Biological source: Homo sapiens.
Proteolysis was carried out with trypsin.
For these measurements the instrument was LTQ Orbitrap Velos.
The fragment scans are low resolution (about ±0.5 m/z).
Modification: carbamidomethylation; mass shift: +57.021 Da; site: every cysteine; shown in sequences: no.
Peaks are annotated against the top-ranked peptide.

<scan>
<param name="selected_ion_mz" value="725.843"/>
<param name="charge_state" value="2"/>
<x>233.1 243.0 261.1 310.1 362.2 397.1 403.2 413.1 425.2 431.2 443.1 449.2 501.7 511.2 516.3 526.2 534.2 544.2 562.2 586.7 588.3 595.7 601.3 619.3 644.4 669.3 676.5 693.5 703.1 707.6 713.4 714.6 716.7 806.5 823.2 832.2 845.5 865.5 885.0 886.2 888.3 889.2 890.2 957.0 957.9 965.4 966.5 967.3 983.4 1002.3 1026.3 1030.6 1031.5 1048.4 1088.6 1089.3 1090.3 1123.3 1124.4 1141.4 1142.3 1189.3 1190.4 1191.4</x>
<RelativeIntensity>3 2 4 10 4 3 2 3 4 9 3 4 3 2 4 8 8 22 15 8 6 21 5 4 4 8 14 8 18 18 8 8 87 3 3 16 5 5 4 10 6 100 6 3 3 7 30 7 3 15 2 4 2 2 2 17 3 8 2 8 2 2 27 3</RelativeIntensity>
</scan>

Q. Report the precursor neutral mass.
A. Multiplying (m/z − 1.00728) by 2 gives a neutral mass of 1449.671 Da.

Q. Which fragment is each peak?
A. 233.1 is a2 | 243.0 is b2-H2O | 261.1 is b2 | 310.1 is y2 | 362.2 is b3 | 425.2 is y3 | 431.2 is b4-H2O | 449.2 is b4 | 501.7 is y8++ | 534.2 is a5 | 544.2 is b5-H2O | 562.2 is b5 | 588.3 is y4 | 595.7 is y10++ | 601.3 is b6-H2O | 619.3 is b6 | 669.3 is y11++ | 703.1 is y5 | 716.7 is precursor-H2O++ | 832.2 is y6 | 889.2 is y7 | 890.2 is y7 13C | 1002.3 is y8 | 1026.3 is b9 | 1089.3 is y9 | 1090.3 is y9 13C | 1141.4 is b10 | 1142.3 is b10 13C | 1190.4 is y10 | 1191.4 is y10 13C

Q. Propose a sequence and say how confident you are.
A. IFTSIGEDYDER[Label:13C(6)] - near certain

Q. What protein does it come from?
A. Prohibitin 1 (PHB1, P35232), residues 106 to 117.

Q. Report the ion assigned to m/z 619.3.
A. At m/z 619.3: b6, corresponding to the first 6 residues (IFTSIG), charge 1+.